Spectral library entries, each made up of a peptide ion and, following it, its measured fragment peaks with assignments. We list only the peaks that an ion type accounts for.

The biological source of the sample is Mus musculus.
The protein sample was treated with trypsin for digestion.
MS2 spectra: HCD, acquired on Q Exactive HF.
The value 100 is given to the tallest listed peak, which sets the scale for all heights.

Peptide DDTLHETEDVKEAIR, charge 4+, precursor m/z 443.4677
175.119	45	y1
203.066	23	a2
231.061	12	b2
288.203	17	y2
308.693	32	y5++
358.228	44	y6++
359.238	36	y3
488.282	100	y4
616.378	30	y5
Conf.: 99%